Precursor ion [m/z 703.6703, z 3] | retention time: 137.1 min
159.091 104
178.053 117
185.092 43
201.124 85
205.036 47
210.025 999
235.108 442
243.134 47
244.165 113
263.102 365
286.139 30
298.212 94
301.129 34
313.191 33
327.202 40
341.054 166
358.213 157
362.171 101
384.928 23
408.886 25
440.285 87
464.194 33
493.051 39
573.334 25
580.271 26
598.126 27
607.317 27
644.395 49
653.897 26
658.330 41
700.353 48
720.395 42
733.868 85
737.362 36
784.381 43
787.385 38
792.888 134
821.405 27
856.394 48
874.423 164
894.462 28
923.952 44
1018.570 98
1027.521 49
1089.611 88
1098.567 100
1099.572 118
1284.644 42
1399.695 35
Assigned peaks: [(244.165, "y2"), (658.330, "y5"), (1098.567, "y9"), (1284.644, "y10"), (792.888, "y12^2+"), (874.423, "y13^2+"), (923.952, "y14^2+"), (263.102, "b2"), (362.171, "b3"), (784.381, "y12-NH3^2+"), (235.108, "a2"), (301.129, "int(WN)"), (464.194, "int(YWN)"), (159.091, "immonium W"), (1099.572, "y9 M+1")]
First choice: DFVYWNWAQLQYHNPK [99%]
Modified residues: none
Chemical formula: C102H133N25O25
Precursor error: -0.7 ppm
Matched intensity: 40%
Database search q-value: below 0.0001
Species: Caenorhabditis elegans
Precursor neutral mass: 2107.989 Da
Order not fixed by the main ion series: D1-F2, W5-N6, A8-Q11, Y12-N14, P15-K16

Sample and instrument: Sample source (organism): Caenorhabditis elegans. The study asks whether mild iron depletion, through frataxin silencing or the iron chelator bipyridine, protects C. elegans against hypoxia-, age- and proteotoxicity-induced neuromuscular decline, possibly by counteracting ferroptosis. Proteomics of worm lysates was used to examine the mechanism. Recorded for this sample: material: whole worms; extract: tryptic digest of worm lysate. Proteins were digested with trypsin. Instrument: Q Exactive.